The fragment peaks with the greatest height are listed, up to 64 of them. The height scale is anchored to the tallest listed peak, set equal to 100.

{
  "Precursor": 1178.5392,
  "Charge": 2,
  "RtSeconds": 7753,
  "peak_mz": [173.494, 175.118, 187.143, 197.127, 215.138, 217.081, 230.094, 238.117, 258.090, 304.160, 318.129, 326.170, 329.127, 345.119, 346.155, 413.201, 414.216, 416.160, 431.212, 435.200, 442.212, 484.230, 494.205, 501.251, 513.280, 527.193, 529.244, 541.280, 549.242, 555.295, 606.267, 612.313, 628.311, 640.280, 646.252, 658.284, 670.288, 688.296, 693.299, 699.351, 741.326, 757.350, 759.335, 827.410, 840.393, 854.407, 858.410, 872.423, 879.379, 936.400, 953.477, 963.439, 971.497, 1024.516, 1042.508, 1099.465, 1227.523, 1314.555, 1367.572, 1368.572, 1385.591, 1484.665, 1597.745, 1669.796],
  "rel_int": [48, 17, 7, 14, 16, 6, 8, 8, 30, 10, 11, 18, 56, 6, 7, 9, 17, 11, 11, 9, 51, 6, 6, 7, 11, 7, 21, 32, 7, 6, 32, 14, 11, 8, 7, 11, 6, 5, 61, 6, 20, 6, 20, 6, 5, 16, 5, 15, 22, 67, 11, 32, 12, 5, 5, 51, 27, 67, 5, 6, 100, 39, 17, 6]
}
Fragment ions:
175.118  y1 +R
304.160  y2 +E
435.200  y3 +M
549.242  y4 +N
606.267  y5 +G
693.299  y6 +S
879.379  y7 +W
936.400  y8 +G
1099.465  y9 +Y
1227.523  y10 +Q
1314.555  y11 +S
1385.591  y12 +A
1484.665  y13 +V
1597.745  y14 +L
963.439  y17^2 +PC[Carbamidomethyl]A
215.138  b2 +LT
431.212  b4 +ES
688.296  b6 +PC[Carbamidomethyl]
759.335  b7 +A
872.423  b8 +L
971.497  b9 +V
1042.508  b10 +A
1367.572  y12-H2O
1368.572  y12-NH3
197.127  b2-H2O
326.170  b3-H2O
413.201  b4-H2O
670.288  b6-H2O
741.326  b7-H2O
854.407  b8-H2O
953.477  b9-H2O
1024.516  b10-H2O
187.143  a2
217.081  internal ES
230.094  internal PC[Carbamidomethyl]-CO
258.090  internal PC[Carbamidomethyl]
318.129  internal TES
329.127  internal PC[Carbamidomethyl]A
416.160  internal SPC[Carbamidomethyl]A
442.212  internal PC[Carbamidomethyl]AL
494.205  internal YGWS
541.280  internal PC[Carbamidomethyl]ALV
Leading candidate: LTESPC[Carbamidomethyl]ALVASQYGWSGNMER
Reliability: high
Molecular formula: C100H154N28O34S2; Calculated mass: 2355.0624 Da; Precursor mass error: +0.6 ppm; Matched intensity: 81%; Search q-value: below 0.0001; Source protein: Endoplasmin (Hsp90b1, P08113); Location: 640-660; Protein's organism: Mus musculus; Precursor neutral mass: 2355.064 Da; Order not fixed by the main ion series: L1-T2, E3-S4, P5-C6

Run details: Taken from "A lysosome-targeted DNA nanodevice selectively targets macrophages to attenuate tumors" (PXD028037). Organism(s): Mus musculus. The study asks why tumor-associated macrophages cross-present antigens poorly, linking this to hyperactive lysosomal cysteine protease activity, and tests a lysosome-targeted DNA nanodevice (E64-DNA) that inhibits these proteases in mouse tumor models. Proteomics compared whole-cell lysates of M1 and M2 bone marrow-derived macrophages and sorted M1-like and M2-like tumor-associated macrophages. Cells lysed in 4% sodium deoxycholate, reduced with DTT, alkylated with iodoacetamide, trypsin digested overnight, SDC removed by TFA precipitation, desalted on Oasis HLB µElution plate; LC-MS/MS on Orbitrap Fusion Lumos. Proteolytic enzyme: trypsin. These are HCD spectra acquired on Orbitrap Fusion Lumos.